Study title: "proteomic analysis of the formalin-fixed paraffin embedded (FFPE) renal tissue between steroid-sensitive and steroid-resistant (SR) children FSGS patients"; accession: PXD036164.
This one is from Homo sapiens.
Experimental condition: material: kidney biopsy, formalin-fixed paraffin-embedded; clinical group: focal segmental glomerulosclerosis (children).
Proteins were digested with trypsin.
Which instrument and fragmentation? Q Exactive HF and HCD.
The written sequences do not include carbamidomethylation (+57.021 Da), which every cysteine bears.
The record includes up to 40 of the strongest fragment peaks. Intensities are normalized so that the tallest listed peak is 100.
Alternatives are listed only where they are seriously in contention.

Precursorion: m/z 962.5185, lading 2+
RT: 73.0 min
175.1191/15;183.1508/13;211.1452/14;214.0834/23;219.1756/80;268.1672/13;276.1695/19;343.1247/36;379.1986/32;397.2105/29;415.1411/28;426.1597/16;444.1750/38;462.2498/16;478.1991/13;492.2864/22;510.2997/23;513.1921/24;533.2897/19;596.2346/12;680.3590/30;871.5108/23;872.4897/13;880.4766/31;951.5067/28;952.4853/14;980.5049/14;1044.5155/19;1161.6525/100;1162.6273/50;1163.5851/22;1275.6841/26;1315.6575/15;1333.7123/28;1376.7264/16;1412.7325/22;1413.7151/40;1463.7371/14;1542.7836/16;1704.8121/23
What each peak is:
871.5108 y7
415.1411 b4
Call: PSDDPLSLLDPLWTLNK
Estimated confidence: possible
Runners-up: -
Measured neutral mass: 1923.022 Da